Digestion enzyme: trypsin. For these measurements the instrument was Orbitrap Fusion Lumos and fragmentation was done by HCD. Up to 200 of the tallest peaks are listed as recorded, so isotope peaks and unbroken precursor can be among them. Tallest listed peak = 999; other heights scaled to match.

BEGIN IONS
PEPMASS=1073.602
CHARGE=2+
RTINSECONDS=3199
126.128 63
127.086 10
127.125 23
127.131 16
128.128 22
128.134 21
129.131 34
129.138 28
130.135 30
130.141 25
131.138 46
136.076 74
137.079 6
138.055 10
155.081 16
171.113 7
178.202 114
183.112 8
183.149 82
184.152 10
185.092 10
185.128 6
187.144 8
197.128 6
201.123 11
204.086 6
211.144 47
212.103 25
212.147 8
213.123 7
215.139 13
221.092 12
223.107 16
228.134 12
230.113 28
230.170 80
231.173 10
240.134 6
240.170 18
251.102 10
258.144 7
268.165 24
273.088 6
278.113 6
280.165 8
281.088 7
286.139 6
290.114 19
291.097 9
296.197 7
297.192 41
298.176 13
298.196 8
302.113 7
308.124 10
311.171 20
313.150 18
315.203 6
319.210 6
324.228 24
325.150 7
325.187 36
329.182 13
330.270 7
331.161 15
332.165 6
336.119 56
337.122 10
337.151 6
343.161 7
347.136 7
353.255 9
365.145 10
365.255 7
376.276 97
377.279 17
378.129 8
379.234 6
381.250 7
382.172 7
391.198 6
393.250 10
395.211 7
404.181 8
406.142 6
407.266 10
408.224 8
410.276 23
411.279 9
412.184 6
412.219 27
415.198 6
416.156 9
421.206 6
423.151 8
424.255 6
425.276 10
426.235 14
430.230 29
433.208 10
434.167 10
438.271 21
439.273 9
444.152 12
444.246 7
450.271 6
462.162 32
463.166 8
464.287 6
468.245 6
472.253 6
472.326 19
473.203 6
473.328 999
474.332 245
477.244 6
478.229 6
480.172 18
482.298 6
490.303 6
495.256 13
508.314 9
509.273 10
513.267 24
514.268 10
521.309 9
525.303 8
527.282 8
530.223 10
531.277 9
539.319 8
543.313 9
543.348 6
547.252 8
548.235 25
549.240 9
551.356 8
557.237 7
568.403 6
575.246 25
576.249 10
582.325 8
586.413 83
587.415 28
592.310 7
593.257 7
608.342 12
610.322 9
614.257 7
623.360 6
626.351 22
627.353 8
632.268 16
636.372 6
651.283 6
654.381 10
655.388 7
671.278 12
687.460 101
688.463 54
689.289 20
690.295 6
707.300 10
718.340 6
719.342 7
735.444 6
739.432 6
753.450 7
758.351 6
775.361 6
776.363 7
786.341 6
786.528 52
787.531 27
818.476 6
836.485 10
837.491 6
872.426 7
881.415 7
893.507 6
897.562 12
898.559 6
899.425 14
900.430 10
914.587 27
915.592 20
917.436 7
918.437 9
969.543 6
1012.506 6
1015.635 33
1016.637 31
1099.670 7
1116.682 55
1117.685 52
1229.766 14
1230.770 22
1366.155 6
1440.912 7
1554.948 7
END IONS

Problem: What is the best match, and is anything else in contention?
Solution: GSYGDLGGPIITTQVTIPK(+229.16)
Probability correct: 0.99
Not ruled out: n/a

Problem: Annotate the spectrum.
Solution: 376.276 [y1], 473.328 [y2], 586.413 [y3], 687.460 [y4], 786.528 [y5], 914.587 [y6], 1015.635 [y7], 1116.682 [y8], 1229.766 [y9], 308.124 [b3], 365.145 [b4], 480.172 [b5], 593.257 [b6], 707.300 [b8], 917.436 [b10], 568.403 [y3-H2O], 897.562 [y6-NH3], 290.114 [b3-H2O], 347.136 [b4-H2O], 462.162 [b5-H2O], 575.246 [b6-H2O], 632.268 [b7-H2O], 689.289 [b8-H2O], 786.341 [b9-H2O], 899.425 [b10-H2O], 1012.506 [b11-H2O], 337.151 [a4], 127.086 [int GP-CO], 155.081 [int GP], 171.113 [int LG], 183.112 [int VT-H2O], 183.149 [int PI-CO], 187.144 [int IT-CO], 197.128 [int IT-H2O], 201.123 [int VT], 211.144 [int PI], 212.103 [int GGP], 215.139 [int IT], 221.092 [int YG], 223.107 [int SY-CO], 228.134 [int QV], 230.113 [int TQ], 251.102 [int SY], 268.165 [int GPI], 286.139 [int GDL], 311.171 [int TQV-H2O], 313.150 [int TTQ-H2O], 324.228 [int PII], 325.187 [int LGGP], 329.182 [int TQV], 331.161 [int TTQ], 336.119 [int YGD], 343.161 [int GDLG], 381.250 [int GPII], 423.151 [int SYGD], 425.276 [int PIIT], 430.230 [int TTQV], 444.246 [int ITTQ], 654.381 [int PIITTQ], 136.076 [imm Y], 230.170 [whole tag], 126.128 [reporter], 127.125 [reporter], 127.131 [reporter], 128.128 [reporter], 128.134 [reporter], 129.131 [reporter], 129.138 [reporter], 130.135 [reporter], 130.141 [reporter], 131.138 [reporter], 137.079 [imm Y iso1], 184.152 [int PI-CO iso1], 212.147 [int PI iso1], 231.173 [whole tag iso1], 332.165 [int TTQ iso1], 337.122 [int YGD iso1], 377.279 [y1 iso1], 463.166 [b5-H2O iso1], 474.332 [y2 iso1], 576.249 [b6-H2O iso1], 587.415 [y3 iso1], 655.388 [int PIITTQ iso1], 688.463 [y4 iso1], 690.295 [b8-H2O iso1], 787.531 [y5 iso1], 898.559 [y6-NH3 iso1], 900.430 [b10-H2O iso1], 915.592 [y6 iso1], 1016.637 [y7 iso1], 1117.685 [y8 iso1]